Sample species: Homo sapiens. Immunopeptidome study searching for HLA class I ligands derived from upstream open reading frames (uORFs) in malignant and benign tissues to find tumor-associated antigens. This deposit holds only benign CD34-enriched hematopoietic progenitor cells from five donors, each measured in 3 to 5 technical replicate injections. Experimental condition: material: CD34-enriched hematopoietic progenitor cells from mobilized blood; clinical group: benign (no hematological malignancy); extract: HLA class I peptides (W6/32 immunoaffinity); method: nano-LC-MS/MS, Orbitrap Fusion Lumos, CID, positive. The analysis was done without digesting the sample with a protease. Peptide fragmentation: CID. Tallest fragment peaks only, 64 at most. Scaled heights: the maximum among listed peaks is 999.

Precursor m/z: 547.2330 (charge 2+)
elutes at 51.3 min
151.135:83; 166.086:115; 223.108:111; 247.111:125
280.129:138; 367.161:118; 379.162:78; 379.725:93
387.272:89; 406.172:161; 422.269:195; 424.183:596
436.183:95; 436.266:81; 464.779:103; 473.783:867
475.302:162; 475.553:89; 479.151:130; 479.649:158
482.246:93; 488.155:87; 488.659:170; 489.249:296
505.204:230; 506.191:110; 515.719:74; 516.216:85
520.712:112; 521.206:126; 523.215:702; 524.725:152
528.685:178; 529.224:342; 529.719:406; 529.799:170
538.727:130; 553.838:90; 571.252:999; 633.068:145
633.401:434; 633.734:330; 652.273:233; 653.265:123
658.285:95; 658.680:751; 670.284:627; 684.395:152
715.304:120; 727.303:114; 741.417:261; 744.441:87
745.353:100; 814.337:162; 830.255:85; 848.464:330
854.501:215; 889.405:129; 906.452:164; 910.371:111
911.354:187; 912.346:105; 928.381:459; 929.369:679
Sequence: YTNGSFGSNF
Confidence: 99%
PTMs: none; Elemental formula: C49H64N12O17; Precursor mass error: +0.2 ppm; Matched intensity: 39%; Backbone bonds with an ion: 7 of 9; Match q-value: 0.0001; Protein: Probable ATP-dependent RNA helicase DDX5 (DDX5, P17844); Residues: 540-549; Protein's organism: Homo sapiens; Neutral mass: 1092.451 Da; Residues whose order the peaks leave open: Y1-N3
Peak identities: 166.086 is y1 | 247.111 is b2-H2O | 280.129 is y2 | 367.161 is y3 | 379.162 is b3 | 406.172 is y4-H2O | 424.183 is y4 | 436.183 is b4 | 505.204 is b5-H2O | 506.191 is b5-NH3 | 523.215 is b5 | 571.252 is y5 | 652.273 is b6-H2O | 658.285 is y6 | 670.284 is b6 | 715.304 is y7 | 727.303 is b7 | 814.337 is b8 | 910.371 is b9-H2O | 911.354 is b9-NH3 | 928.381 is b9